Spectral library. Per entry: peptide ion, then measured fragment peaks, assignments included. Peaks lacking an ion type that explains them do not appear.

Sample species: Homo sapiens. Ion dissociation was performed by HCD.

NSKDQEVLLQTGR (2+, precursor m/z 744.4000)
mass=202.083;height=47 b2,
mass=232.139;height=91 y2,
mass=313.151;height=77 b3-NH3,
mass=330.177;height=128 b3,
mass=333.187;height=257 y3,
mass=428.183;height=64 b4-NH3,
mass=445.205;height=256 b4,
mass=461.246;height=350 y4,
mass=574.332;height=400 y5,
mass=643.859;height=790 y11(2+),
mass=687.408;height=444 y6,
mass=702.303;height=194 b6,
mass=735.392;height=452 prec-H2O(2+),
mass=735.884;height=999 prec-NH3(2+),
mass=786.484;height=480 y7,
mass=801.376;height=126 b7,
mass=914.456;height=81 b8,
mass=915.519;height=257 y8,
mass=1043.580;height=300 y9,
mass=1158.613;height=604 y10
Posterior probability: 90%

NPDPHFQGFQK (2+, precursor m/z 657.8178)
mass=110.072;height=79 imm H,
mass=120.081;height=112 imm F,
mass=129.103;height=183 y1-H2O,
mass=130.087;height=91 y1-NH3,
mass=147.113;height=129 y1,
mass=195.077;height=352 b2-NH3,
mass=207.125;height=64 internal-PH-CO,
mass=212.104;height=374 b2,
mass=213.088;height=111 internal-PD,
mass=235.120;height=251 internal-PH,
mass=257.163;height=69 y2-H2O,
mass=258.146;height=96 y2-NH3,
mass=275.172;height=63 y2,
mass=309.121;height=65 b3-H2O,
mass=310.104;height=350 b3-NH3,
mass=327.131;height=185 b3,
mass=446.228;height=308 y7(2+),
mass=479.265;height=165 y4,
mass=494.755;height=991 y8(2+),
mass=510.250;height=80 internal-PHFQ,
mass=552.272;height=77 y9(2+),
mass=567.267;height=58 internal-PHFQG,
mass=590.299;height=65 y5-NH3,
mass=600.797;height=203 y10(2+),
mass=607.319;height=124 y5,
mass=648.821;height=81 prec-H2O(2+),
mass=649.307;height=332 prec-NH3(2+),
mass=714.342;height=122 internal-PHFQGF,
mass=754.394;height=369 y6,
mass=891.446;height=182 y7,
mass=971.480;height=83 y8-NH3,
mass=988.503;height=999 y8,
mass=1040.470;height=38 b9,
mass=1103.535;height=82 y9
Posterior probability: 99%